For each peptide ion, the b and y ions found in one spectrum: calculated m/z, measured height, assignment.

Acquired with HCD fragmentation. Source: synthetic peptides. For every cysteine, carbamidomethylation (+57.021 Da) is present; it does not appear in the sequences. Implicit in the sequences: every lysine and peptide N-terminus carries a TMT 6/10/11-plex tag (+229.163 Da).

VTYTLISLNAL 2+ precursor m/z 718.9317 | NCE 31
[132.102,4] y1;
[203.139,8] y2;
[317.182,8] y3;
[329.239,4] b1;
[430.286,3] b2;
[593.350,9] b3;
[694.397,44] b4;
[807.481,100] b5;
[920.565,61] b6;
[1007.597,40] b7;
[1120.682,3] b8;
[1234.724,3] b9

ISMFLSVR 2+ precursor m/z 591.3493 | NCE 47
[175.119,100] y1;
[274.187,14] y2;
[343.254,35] b1;
[361.219,12] y3;
[430.286,59] b2;
[561.327,84] b3;
[708.395,73] b4;
[752.412,8] y6;
[821.479,19] b5;
[839.444,21] y7;
[908.511,6] b6

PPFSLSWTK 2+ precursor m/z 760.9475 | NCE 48
[327.223,16] b1;
[376.276,100] y1;
[424.276,5] b2;
[477.323,61] y2;
[571.344,30] b3;
[658.376,49] b4;
[663.403,23] y3;
[750.435,28] y4;
[771.460,13] b5;
[858.492,12] b6;
[863.519,5] y5;
[950.551,5] y6;
[1194.672,3] y8

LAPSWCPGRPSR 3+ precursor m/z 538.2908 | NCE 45
[175.119,46] y1;
[262.151,4] y2;
[335.193,12] y6++;
[343.254,65] b1;
[359.204,31] y3;
[414.291,100] b2;
[415.208,4] y7++;
[508.248,4] y8++;
[511.344,9] b3;
[551.764,4] y9++;
[598.376,59] b4;
[600.291,16] y10++;
[635.809,7] y11++;
[669.379,12] y6;
[784.456,5] b5;
[829.410,4] y7;
[1102.521,1] y9;
[1199.574,3] y10

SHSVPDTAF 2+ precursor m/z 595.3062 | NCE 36
[166.086,12] y1;
[237.123,6] y2;
[317.202,5] b1;
[320.684,7] b4++;
[338.171,2] y3;
[426.724,7] b6++;
[454.261,15] b2;
[477.248,3] b7++;
[541.293,70] b3;
[550.251,8] y5;
[640.362,100] b4;
[852.441,11] b6;
[953.489,2] b7;
[1024.526,1] b8

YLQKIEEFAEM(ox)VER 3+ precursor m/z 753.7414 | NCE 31
[175.119,75] y1;
[393.234,25] b1;
[496.321,50] b4++;
[552.863,50] b5++;
[617.384,50] b6++;
[681.905,75] b7++;
[755.440,25] b8++;
[790.958,50] b9++;
[855.479,100] b10++;
[928.997,50] b11++;
[933.995,25] y13++;
[1043.053,50] b13++

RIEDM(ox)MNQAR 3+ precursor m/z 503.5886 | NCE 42
[175.119,51] y1;
[193.639,12] b1++;
[246.156,11] y2;
[314.703,35] b3++;
[372.216,100] b4++;
[374.215,15] y3;
[386.271,3] b1;
[445.734,8] b5++;
[488.258,41] y4;
[511.254,2] b6++;
[568.276,6] b7++;
[619.298,23] y5;
[628.398,3] b3;
[632.305,2] b8++;
[743.425,7] b4;
[766.333,2] y6

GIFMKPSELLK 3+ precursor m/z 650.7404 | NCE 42
[287.192,62] b1;
[376.276,100] y1;
[400.276,64] b2;
[458.289,4] y6++;
[489.360,44] y2;
[518.325,46] b5++;
[547.344,62] b3;
[566.851,2] b6++;
[602.444,33] y3;
[610.367,10] b7++;
[636.918,13] y7++;
[674.889,41] b8++;
[678.385,41] b4;
[702.438,7] y8++;
[731.431,19] b9++;
[775.973,12] y9++;
[787.973,7] b10++;
[818.518,14] y5;
[832.515,4] y10++;
[915.571,89] y6;
[1035.643,6] b5;
[1272.829,2] y7;
[1348.770,3] b8

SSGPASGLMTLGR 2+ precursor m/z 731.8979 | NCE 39
[175.119,71] y1;
[232.140,19] y2;
[317.202,71] b1;
[345.224,19] y3;
[404.234,48] b2;
[446.272,19] y4;
[461.256,48] b3;
[558.308,5] b4;
[577.313,14] y5;
[629.346,33] b5;
[690.397,5] y6;
[716.378,29] b6;
[747.418,19] y7;
[773.399,100] b7;
[834.450,19] y8;
[886.483,71] b8;
[905.487,10] y9;
[1002.540,29] y10;
[1017.524,29] b9;
[1059.562,33] y11;
[1118.571,19] b10;
[1146.594,38] y12;
[1231.655,5] b11;
[1288.677,19] b12

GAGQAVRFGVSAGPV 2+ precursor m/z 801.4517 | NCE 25
[215.139,70] y2;
[272.160,30] y3;
[287.192,15] b1;
[358.229,28] b2;
[415.250,7] b3;
[430.230,11] y5;
[435.261,11] b7++;
[529.298,10] y6;
[543.309,20] b4;
[586.841,18] b10++;
[614.346,16] b5;
[630.357,38] b11++;
[665.875,100] b12++;
[694.386,94] b13++;
[713.414,32] b6;
[742.912,25] b14++;
[869.515,14] b7;
[889.489,28] y9;
[1059.595,12] y11;
[1172.674,16] b10;
[1187.653,11] y12;
[1244.675,23] y13;
[1315.712,11] y14;
[1330.743,14] b12;
[1387.764,19] b13

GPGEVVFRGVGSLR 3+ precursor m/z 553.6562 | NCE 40
[175.119,73] y1;
[287.192,18] b1;
[288.203,5] y2;
[372.727,3] y7++;
[375.235,2] y3;
[432.257,17] y4;
[441.266,18] b3;
[446.262,4] y8++;
[495.796,4] y9++;
[531.325,8] y5;
[536.311,10] b8++;
[545.330,26] y10++;
[564.822,3] b9++;
[570.308,100] b4;
[588.346,51] y6;
[609.851,2] y11++;
[614.356,4] b10++;
[638.362,4] y12++;
[642.867,15] b11++;
[669.377,60] b5;
[686.383,34] b12++;
[686.888,40] y13++;
[742.925,20] b13++;
[768.445,27] b6;
[891.516,2] y8;
[915.514,6] b7;
[1089.653,1] y10

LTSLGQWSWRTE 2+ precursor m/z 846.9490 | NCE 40
[148.060,11] y1;
[249.108,19] y2;
[343.254,100] b1;
[405.209,15] y3;
[444.302,50] b2;
[531.334,65] b3;
[591.289,25] y4;
[644.418,48] b4;
[678.321,21] y5;
[701.440,48] b5;
[722.899,22] b10++;
[773.422,5] b11++;
[829.498,90] b6;
[864.400,21] y6;
[992.458,7] y7;
[1015.577,17] b7;
[1049.480,29] y8;
[1102.609,20] b8;
[1162.564,16] y9;
[1249.596,21] y10;
[1350.644,34] y11

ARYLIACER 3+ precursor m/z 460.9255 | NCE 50
[175.119,100] y1;
[229.158,70] b2++;
[301.207,50] b1;
[304.162,16] y2;
[310.690,19] b3++;
[367.232,26] b4++;
[423.774,9] b5++;
[457.308,7] b2;
[459.292,3] b6++;
[464.192,14] y3;
[535.229,42] y4;
[620.372,5] b3;
[648.313,20] y5;
[733.456,11] b4;
[761.397,9] y6;
[846.540,3] b5;
[924.461,4] y7